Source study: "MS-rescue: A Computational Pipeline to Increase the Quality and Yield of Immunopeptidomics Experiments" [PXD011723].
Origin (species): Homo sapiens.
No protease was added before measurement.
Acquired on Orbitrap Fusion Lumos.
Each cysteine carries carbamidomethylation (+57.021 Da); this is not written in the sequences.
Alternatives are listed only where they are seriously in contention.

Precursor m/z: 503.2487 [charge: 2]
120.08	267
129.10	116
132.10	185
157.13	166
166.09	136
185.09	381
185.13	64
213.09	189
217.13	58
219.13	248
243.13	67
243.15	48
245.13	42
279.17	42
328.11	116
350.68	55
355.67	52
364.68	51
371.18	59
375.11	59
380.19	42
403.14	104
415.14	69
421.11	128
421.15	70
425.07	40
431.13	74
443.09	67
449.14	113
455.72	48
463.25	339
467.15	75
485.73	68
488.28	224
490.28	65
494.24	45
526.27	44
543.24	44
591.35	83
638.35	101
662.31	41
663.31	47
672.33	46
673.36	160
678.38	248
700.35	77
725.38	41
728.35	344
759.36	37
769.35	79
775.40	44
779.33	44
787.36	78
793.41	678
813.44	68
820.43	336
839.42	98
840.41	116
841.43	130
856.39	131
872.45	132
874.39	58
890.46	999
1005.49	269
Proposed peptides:
1. DPDSKPFSL, probability 0.99
Mods: none; Molecular formula: C45H68N10O16; Explained intensity: 57%; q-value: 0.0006; Precursor neutral mass: 1004.483 Da; Order taken from the database: P6-F7
Peak labels: 120.08 imm. F | 132.10 y_1 | 185.09 a_2 | 213.09 b_2 | 217.13 internal PF-CO | 219.13 y_2 | 245.13 internal PF | 328.11 b_3 | 415.14 b_4 | 463.25 y_4 | 494.24 prec-H2O²⁺ | 543.24 b_5 | 591.35 y_5 | 672.33 internal PDSKPF | 678.38 y_6 | 759.36 a_7 | 769.35 b_7-H2O | 775.40 y_7-H2O | 787.36 b_7 | 793.41 y_7 | 856.39 b_8-H2O | 872.45 y_8-H2O | 874.39 b_8 | 890.46 y_8 | 1005.49 prec